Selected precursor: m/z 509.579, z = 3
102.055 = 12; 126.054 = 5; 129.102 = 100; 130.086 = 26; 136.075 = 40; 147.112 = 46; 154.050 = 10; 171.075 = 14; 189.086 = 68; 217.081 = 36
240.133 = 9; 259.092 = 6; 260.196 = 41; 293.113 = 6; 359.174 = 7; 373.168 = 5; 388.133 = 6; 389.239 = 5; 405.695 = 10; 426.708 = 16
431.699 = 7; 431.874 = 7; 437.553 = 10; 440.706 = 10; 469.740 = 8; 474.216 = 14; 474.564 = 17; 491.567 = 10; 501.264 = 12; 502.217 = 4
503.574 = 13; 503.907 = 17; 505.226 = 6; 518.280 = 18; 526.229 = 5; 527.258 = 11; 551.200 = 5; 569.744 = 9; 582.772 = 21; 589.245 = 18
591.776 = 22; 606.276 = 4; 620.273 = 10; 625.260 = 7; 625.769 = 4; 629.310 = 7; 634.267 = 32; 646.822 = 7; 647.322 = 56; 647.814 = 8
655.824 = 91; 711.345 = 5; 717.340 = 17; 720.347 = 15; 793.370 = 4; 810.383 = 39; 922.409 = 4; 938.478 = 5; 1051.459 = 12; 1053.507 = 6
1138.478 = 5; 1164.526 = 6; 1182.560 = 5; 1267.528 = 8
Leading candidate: SEKEDKYEEEIK
Confidence: 70%
Lower-ranked matches: SQ[Deamidated]KEDKYEEEIK, probability 20%
More than one sequence is compatible with the scan.
Marked peaks for the leading candidate:
102.055,E immonium
129.102,y1-H2O
130.086,y1-NH3
136.075,Y immonium
147.112,y1
189.086,a2
217.081,b2
259.092,int(EE)
260.196,y2
293.113,int(YE)
359.174,b6++
373.168,int(KED)
388.133,int(EEE)
389.239,y3
405.695,y6++
431.699,b7-H2O++
437.553,y10+++
440.706,b7++
469.740,y7++
474.216,b4
501.264,int(KEDK)
502.217,int(EKED)
503.574,precursor-H2O+++
503.907,precursor-NH3+++
505.226,b8++
518.280,y4
527.258,y8++
551.200,int(YEEE)
569.744,b9++
582.772,y9-H2O++
589.245,b5
591.776,y9++
625.260,b10-H2O++
629.310,y5-H2O
634.267,b10++
646.822,y10-H2O++
647.322,y5
655.824,y10++
711.345,y11-H2O++
717.340,b6
720.347,y11++
810.383,y6
938.478,y7
1053.507,y8
1138.478,b9
1164.526,y9-H2O
1182.560,y9
1267.528,b10

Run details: In terms of species, the sample is from Homo sapiens. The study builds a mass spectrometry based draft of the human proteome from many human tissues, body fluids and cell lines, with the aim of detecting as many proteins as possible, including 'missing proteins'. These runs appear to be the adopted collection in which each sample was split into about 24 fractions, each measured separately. The data were collected using HCD fragmentation.